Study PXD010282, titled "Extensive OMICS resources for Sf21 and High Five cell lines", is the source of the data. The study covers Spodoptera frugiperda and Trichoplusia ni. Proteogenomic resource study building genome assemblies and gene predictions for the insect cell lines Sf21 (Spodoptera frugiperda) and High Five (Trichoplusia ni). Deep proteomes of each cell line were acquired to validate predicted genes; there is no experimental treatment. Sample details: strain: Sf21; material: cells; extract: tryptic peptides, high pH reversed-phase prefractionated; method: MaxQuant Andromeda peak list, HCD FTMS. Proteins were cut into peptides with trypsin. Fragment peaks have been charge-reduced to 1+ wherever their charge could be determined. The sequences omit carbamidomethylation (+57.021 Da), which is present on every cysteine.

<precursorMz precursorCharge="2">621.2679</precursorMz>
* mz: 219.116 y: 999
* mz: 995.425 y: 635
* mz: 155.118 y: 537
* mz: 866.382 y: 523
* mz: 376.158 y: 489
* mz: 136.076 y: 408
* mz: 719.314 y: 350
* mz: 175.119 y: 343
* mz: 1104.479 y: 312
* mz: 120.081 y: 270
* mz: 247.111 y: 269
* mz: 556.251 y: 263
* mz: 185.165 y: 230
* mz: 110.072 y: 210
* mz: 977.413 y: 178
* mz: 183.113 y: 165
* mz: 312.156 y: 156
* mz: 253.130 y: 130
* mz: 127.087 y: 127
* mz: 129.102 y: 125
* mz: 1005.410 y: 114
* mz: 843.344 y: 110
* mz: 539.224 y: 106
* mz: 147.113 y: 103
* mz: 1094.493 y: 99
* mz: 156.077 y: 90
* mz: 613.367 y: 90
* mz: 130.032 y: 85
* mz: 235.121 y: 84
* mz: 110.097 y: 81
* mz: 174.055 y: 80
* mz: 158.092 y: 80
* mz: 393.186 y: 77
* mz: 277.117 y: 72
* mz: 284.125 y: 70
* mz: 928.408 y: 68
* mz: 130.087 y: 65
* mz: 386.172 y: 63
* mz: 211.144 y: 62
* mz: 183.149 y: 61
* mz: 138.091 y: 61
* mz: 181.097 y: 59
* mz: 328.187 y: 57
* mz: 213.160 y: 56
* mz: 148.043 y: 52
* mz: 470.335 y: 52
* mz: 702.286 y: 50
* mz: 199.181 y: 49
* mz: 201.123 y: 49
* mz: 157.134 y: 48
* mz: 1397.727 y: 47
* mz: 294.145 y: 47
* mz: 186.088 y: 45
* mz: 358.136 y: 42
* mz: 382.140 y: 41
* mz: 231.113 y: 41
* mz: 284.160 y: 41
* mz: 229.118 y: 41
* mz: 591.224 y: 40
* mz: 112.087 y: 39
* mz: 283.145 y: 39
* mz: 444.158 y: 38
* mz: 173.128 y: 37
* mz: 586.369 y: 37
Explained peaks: y1 = 175.119, y2 = 393.186, y3 = 556.251, y4 = 719.314, y5 = 866.382, y6 = 995.425, y7 = 1094.493, b2 = 247.111, b3 = 376.158, y1-NH3 = 158.092, y3-NH3 = 539.224, y4-NH3 = 702.286, y6-H2O = 977.413, b2-CH4SO = 183.113, b3-CH4SO = 312.156, a2 = 219.116, int VE-CO = 201.123, int VE = 229.118, int EF = 277.117, int YW(+31.99) = 382.140, imm(R-NH3) = 112.087, imm(F) = 120.081, imm(Y) = 136.076
Assignment: M(+15.99)VEFYYW(+31.99)R
Estimated probability: 0.90
Chemical formula: C59H76N12O16S | Calculated monoisotopic mass: 1240.5223 Da | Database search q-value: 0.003 | Precursor neutral mass: 1240.521 Da